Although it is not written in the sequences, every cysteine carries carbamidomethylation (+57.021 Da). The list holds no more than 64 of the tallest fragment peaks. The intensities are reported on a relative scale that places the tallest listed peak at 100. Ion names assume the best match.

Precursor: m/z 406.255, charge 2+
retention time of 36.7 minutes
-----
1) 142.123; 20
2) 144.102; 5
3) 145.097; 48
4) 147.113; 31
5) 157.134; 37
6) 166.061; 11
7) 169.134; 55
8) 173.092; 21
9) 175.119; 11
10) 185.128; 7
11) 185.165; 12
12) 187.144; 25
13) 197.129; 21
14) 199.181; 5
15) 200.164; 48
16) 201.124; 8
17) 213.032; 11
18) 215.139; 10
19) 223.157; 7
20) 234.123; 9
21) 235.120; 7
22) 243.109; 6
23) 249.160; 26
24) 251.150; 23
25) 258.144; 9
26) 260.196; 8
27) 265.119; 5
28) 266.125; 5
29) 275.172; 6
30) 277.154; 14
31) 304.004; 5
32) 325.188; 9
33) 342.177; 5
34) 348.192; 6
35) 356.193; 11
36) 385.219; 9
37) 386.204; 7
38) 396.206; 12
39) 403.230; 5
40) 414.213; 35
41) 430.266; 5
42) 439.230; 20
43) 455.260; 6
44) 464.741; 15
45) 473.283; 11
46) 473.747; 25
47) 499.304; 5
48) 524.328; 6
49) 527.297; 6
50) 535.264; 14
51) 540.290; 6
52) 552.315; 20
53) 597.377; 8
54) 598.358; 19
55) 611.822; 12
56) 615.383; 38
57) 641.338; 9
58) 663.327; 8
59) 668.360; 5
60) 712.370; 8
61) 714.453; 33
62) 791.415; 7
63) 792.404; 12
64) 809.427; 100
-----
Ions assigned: y1+ +K 147.113; y2+ +I 260.196; y5+ +QNL 615.383; y6+ +V 714.453; b2+ +PV 197.129; b3+ +Q 325.188; b4+ +N 439.230; b5+ +L 552.315; y5-NH3+ 598.358; a2+ 169.134; VQN internal 342.177; QNL internal 356.193; VQNL internal 455.260
Peptide call: PVQNLIK
ID confidence: very high
Lower-ranked matches: none close
PTMs: none
Molecular formula: C37H66N10O10
Calculated mass: 810.4963 Da
Cleavages seen: 6 of 6
Source protein: Poly [ADP-ribose] polymerase 1 (PARP1, P18493)
Position in protein: 670-676
Observed mass: 810.495 Da
Order taken from the database: none

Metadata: organism=Bos taurus. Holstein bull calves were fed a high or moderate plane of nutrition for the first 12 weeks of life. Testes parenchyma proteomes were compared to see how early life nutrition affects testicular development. Recorded for this sample: material: testes parenchyma. Enzyme used for proteolysis: trypsin. Run on Q Exactive, fragmented with HCD.